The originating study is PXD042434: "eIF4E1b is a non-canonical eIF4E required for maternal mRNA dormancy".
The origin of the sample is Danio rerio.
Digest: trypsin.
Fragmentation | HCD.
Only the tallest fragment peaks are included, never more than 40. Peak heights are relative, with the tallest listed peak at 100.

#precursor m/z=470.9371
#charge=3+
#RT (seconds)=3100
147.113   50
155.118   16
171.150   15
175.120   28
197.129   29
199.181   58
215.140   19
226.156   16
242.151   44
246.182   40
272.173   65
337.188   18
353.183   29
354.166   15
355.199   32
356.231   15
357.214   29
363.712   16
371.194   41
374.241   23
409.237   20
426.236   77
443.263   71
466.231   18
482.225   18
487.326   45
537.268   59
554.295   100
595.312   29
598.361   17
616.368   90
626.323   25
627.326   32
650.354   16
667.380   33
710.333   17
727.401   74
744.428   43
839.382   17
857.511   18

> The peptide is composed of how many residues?
12 amino acid residues.

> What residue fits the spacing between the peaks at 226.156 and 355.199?
The gap equals 129.043 and corresponds to glutamate (E), which has a residue mass of 129.043.

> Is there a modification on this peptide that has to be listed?
Yes, modified as follows: an acetaldehyde adduct on the N-terminus.

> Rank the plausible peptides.
[Delta:H(2)C(2)]-KAEAQLQELQVK (90%)

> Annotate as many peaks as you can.
  147.113 y1
  246.182 y2
  374.241 y3
  487.326 y4
  616.368 y5
  744.428 y6
  857.511 y7
  155.118 b1
  226.156 b2
  355.199 b3
  426.236 b4
  554.295 b5
  667.380 b6
  356.231 y3-H2O
  357.214 y3-NH3
  598.361 y5-H2O
  727.401 y6-NH3
  363.712 y6-H2O++
  337.188 b3-H2O
  537.268 b5-NH3
  650.354 b6-NH3
  242.151 internal QL
  353.183 internal LQE-H2O
  371.194 internal LQE

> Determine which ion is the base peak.
m/z 554.295 is assigned as b5, that is, the first 5 residues (KAEAQ), charge 1+.

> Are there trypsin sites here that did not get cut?
1; cleavage was missed after K1.

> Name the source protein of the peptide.
Myosin-9 isoform X1 (myh9b, A0AC58J082), residues 1252 to 1263.